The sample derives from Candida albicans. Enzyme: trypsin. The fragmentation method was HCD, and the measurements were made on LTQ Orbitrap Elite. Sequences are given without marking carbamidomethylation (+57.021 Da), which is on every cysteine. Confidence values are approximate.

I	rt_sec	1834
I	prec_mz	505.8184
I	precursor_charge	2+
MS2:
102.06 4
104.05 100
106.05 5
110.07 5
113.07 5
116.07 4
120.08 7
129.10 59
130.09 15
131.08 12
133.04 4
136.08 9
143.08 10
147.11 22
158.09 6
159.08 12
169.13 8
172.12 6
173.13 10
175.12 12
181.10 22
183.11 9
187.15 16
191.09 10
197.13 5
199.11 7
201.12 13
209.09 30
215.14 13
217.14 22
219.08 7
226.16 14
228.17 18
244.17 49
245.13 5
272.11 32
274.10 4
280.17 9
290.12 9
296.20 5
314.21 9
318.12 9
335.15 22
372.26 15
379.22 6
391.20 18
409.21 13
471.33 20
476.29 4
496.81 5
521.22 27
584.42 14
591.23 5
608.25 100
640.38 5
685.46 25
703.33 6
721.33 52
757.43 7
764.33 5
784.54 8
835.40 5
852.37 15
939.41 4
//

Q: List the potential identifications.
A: EPVTIVKPK
ID confidence: near certain, 99%

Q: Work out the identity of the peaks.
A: 129.10 -> y1-H2O, 244.17 -> y2, 209.09 -> b2-H2O, 685.46 -> y6, 147.11 -> y1, 471.33 -> y4, 372.26 -> y3, 130.09 -> y1-NH3, 226.16 -> y2-H2O, 584.42 -> y5, 409.21 -> b4-H2O, 314.21 -> int. VTI, 784.54 -> y7, 199.11 -> a2, 296.20 -> int. VTI-H2O, 496.81 -> p-H2O^2, 102.06 -> a1

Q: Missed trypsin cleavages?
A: Missed cleavages: none.

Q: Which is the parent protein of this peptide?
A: Altered inheritance of mitochondria protein 24, mitochondrial (AIM24, Q59L25), residues 332 to 340.

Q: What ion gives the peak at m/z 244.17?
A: The ion at m/z 244.17 is y2, corresponding to the last 2 residues (PK), charge 1+.

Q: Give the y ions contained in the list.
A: y1, y2, y3, y4, y5, y6 and y7.